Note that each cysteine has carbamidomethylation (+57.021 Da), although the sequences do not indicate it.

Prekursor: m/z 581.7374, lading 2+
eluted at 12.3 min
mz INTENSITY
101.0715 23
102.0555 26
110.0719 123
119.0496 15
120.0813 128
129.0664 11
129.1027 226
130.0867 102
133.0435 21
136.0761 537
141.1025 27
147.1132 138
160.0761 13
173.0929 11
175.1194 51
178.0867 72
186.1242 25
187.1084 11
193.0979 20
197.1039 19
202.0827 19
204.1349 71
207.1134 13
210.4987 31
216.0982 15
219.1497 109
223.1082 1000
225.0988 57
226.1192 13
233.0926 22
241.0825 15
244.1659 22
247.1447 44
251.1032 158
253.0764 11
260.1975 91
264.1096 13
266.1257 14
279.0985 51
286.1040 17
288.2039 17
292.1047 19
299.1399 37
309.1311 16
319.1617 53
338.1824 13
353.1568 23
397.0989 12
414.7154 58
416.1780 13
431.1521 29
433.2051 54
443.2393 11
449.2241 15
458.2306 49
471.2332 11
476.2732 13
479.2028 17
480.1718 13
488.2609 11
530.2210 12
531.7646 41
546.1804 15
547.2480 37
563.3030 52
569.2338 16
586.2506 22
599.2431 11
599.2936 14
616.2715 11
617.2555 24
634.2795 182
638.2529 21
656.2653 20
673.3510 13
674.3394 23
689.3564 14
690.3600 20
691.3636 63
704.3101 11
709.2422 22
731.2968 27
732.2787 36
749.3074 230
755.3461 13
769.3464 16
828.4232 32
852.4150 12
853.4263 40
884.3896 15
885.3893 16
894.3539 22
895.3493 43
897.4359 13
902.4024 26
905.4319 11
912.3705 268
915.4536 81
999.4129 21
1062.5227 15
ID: YSYYCNHR
Est. probability: 90%
Calculated monoisotopic mass: 1161.4662 Da | Precursor mass error: -5.1 ppm | Precursor neutral mass: 1161.460 Da | Residues the ladder does not order: C5-H7
Fragment assignments: 223.1082 -> a2 | 136.0761 -> imm. Y | 912.3705 -> y6 | 749.3074 -> y5 | 251.1032 -> b2 | 110.0719 -> imm. H | 175.1194 -> y1 | 895.3493 -> y6-17 | 732.2787 -> y5-17 | 586.2506 -> y4 | 233.0926 -> b2-18 | 133.0435 -> imm. C(cam) | 999.4129 -> y7 | 569.2338 -> y4-17

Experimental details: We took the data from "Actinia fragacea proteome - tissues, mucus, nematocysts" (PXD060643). The sample was prepared from Actinia fragacea. Conditions of this sample: extract: SDT buffer protein extract, trypsin digest. Enzymatic digestion was performed using trypsin. Acquired on Q Exactive HF with HCD.